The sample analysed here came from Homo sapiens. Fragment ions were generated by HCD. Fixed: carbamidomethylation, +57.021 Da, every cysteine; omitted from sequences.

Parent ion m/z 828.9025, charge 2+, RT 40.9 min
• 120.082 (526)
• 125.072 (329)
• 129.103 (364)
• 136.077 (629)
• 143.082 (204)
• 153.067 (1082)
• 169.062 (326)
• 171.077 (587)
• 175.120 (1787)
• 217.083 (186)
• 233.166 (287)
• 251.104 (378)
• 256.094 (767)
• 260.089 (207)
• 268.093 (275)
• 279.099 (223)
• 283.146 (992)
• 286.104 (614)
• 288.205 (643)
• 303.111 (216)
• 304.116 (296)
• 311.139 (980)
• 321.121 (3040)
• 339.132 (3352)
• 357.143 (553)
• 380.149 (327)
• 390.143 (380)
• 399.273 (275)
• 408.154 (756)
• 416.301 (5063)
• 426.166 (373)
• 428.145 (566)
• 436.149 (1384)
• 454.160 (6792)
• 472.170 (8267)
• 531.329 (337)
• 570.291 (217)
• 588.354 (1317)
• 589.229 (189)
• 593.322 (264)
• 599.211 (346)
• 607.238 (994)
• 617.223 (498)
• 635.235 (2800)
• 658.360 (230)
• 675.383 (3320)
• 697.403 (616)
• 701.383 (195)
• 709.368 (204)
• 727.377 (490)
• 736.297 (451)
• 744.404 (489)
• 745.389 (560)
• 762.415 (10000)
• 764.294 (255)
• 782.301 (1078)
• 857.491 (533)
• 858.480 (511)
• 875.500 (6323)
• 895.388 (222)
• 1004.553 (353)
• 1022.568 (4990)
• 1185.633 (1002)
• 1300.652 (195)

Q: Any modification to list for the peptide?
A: Yes. Present: cyclisation to pyroglutamate on the N-terminus.

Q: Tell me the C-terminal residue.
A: Arginine, R.

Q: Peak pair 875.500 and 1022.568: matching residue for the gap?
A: The residue matching the gap of 147.068 is phenylalanine (F), residue mass 147.068.

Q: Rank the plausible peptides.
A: (-17.03)-QGSTDYFLSSGDKIR (very strong)

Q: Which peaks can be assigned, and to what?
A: 120.082 [imm F], 136.077 [imm Y], 169.062 [b2], 175.120 [y1], 217.083 [internal TD], 251.104 [internal DY-28], 256.094 [b3], 260.089 [internal SGD], 279.099 [internal DY], 283.146 [internal YF-28], 286.104 [internal STD-18], 288.205 [y2], 304.116 [internal STD], 311.139 [internal YF], 339.132 [b4-18], 357.143 [b4], 380.149 [internal TDY], 399.273 [y3-17], 416.301 [y3], 426.166 [internal DYF], 454.160 [b5-18], 472.170 [b5], 531.329 [y4], 588.354 [y5], 593.322 [y10^2+], 607.238 [a6], 617.223 [b6-18], 635.235 [b6], 658.360 [y6-17], 675.383 [y6], 744.404 [y7-18], 745.389 [y7-17], 762.415 [y7], 764.294 [b7-18], 782.301 [b7], 857.491 [y8-18], 858.480 [y8-17], 875.500 [y8], 895.388 [b8], 1004.553 [y9-18], 1022.568 [y9], 1185.633 [y10], 1300.652 [y11]

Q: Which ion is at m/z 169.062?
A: m/z 169.062 is due to b2, that is, the first 2 residues (QG), charge 1+.

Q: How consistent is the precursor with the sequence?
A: Error in ppm: +6.8 (calculated m/z 828.8968).

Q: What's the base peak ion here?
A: The annotation at m/z 762.415 is y7, which stands for the last 7 residues (SSGDKIR), charge 1+.